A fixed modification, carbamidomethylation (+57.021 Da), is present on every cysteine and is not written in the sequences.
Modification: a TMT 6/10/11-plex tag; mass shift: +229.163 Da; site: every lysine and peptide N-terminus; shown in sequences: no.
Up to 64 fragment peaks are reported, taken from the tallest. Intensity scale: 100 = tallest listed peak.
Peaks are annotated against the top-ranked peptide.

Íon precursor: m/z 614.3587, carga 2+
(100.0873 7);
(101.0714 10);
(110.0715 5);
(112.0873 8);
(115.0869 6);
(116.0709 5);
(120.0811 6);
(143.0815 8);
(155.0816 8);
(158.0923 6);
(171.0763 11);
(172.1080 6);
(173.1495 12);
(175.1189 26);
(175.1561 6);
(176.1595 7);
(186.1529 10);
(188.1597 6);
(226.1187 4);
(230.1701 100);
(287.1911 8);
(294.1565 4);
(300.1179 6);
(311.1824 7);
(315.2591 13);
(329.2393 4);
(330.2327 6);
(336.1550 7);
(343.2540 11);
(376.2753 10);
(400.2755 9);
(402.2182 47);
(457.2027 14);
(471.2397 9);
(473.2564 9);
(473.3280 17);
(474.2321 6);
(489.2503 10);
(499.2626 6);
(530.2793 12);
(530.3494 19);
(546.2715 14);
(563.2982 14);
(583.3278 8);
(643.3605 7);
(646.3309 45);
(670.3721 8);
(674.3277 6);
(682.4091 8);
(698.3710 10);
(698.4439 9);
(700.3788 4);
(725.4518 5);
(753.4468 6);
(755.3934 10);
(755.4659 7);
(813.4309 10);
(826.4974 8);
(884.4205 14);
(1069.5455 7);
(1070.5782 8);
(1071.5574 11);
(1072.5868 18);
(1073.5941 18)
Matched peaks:
mz,ion
376.2753,y1 +K
473.3280,y2 +P
530.3494,y3 +G
698.4439,y5 +PA
755.4659,y6 +G
826.4974,y7 +A
287.1911,b1 +G
402.2182,b2 +D
473.2564,b3 +A
530.2793,b4 +G
698.3710,b6 +PA
755.3934,b7 +G
670.3721,a6
226.1187,int(AGP)
230.1701,tag ion
Sequences that fit:
1. GDAGPAGPK [very strong]
Formula: C48[13C]8H92N12[15N]2O16
Calculated monoisotopic mass: 1226.7025 Da
Error: +0.3 ppm
Bonds covered: 7 of 8
From protein: Collagen alpha-1(I) chain (COL1A1, P02452)
Location: 278-286
Taxon: Homo sapiens
Observed mass: 1226.703 Da
Order taken from the database: P5-A6

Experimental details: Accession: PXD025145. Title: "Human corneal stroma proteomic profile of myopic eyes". Origin (species): Homo sapiens. Conditions of this sample: run type: fraction series; material: corneal stroma tissue (surgical lenticule); clinical group: myopia; tmt channels: low myopia (3 pools) and high myopia (3 pools); fraction: fraction 5. Peptides were produced with trypsin as the protease. Instrument and fragmentation method: Q Exactive, HCD.